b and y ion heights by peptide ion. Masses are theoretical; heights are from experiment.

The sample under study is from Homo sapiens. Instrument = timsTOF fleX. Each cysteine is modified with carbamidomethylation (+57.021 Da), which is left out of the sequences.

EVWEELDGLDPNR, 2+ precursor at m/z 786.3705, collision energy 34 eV
<peaks>
386.215=0.890 "y3"
415.198=0.331 "b3"
501.242=0.287 "y4"
544.240=0.309 "b4"
614.326=0.404 "y5"
671.347=0.441 "y6"
673.283=0.427 "b5"
786.367=1.000 "b6"
786.374=0.765 "y7"
899.458=0.368 "y8"
901.394=0.250 "b7"
958.415=0.632 "b8"
1028.501=0.250 "y9"
1071.499=0.346 "b9"
1157.543=0.154 "y10"
1343.623=0.302 "y11"
1397.622=0.169 "b12"
</peaks>

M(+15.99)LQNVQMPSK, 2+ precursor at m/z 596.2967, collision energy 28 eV
<peaks>
331.198=0.539 "y3"
389.185=0.439 "b3"
462.238=0.923 "y4"
590.297=0.527 "y5"
602.297=0.220 "b5"
689.365=0.692 "y6"
730.355=0.571 "b6"
803.408=1.000 "y7"
861.396=0.220 "b7"
931.467=0.967 "y8"
1044.551=0.198 "y9"
1045.480=0.374 "b9"
</peaks>

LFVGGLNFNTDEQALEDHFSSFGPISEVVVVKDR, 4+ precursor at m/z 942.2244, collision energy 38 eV
<peaks>
261.160=1.000 "b2"
417.250=0.133 "b4"
418.241=0.663 "y3"
474.271=0.566 "b5"
517.309=0.928 "y4"
587.355=0.289 "b6"
616.378=0.277 "y5"
701.398=0.687 "b7"
715.446=0.422 "y6"
814.515=0.626 "y7"
848.466=0.771 "b8"
883.478=0.687 "y16²⁺"
1074.042=0.108 "y19²⁺"
1118.021=0.120 "b20²⁺"
1161.537=0.337 "b21²⁺"
1459.712=0.711 "y26²⁺"
1476.688=0.590 "b27²⁺"
</peaks>

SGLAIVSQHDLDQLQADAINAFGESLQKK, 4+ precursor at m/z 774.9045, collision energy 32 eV
<peaks>
329.182=0.155 "b4"
442.266=0.873 "b5"
468.761=1.000 "y8²⁺"
561.301=0.859 "y10²⁺"
618.815=1.000 "b12²⁺"
682.844=0.817 "b13²⁺"
710.875=0.732 "y13²⁺"
866.965=0.183 "y16²⁺"
936.515=0.507 "y8"
988.508=0.817 "y18²⁺"
1007.552=0.859 "y9"
1121.595=0.437 "y10"
</peaks>

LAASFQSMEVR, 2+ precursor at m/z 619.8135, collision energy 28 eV
<peaks>
343.198=0.561 "b4"
403.230=0.541 "y3"
534.270=0.857 "y4"
618.325=0.643 "b6"
621.302=0.122 "y5"
705.357=0.398 "b7"
749.361=1.000 "y6"
836.397=0.112 "b8"
896.429=0.204 "y7"
983.461=0.612 "y8"
1054.499=0.102 "y9"
1125.536=0.337 "y10"
</peaks>

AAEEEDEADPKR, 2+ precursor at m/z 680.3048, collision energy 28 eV
<peaks>
400.267=0.733 "y3"
401.167=1.000 "b4"
515.294=0.560 "y4"
586.331=0.760 "y5"
715.373=0.693 "y6"
774.279=0.240 "b7"
830.400=0.333 "y7"
959.443=0.573 "y8"
960.343=0.920 "b9"
1217.528=0.573 "y10"
</peaks>

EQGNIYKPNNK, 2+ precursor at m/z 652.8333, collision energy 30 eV
<peaks>
472.251=0.698 "y4"
542.257=0.143 "b5"
600.346=0.571 "y5"
705.320=0.793 "b6"
763.410=1.000 "y6"
833.415=0.460 "b7"
876.494=0.746 "y7"
990.537=0.746 "y8"
1044.511=0.619 "b9"
1047.558=0.349 "y9"
</peaks>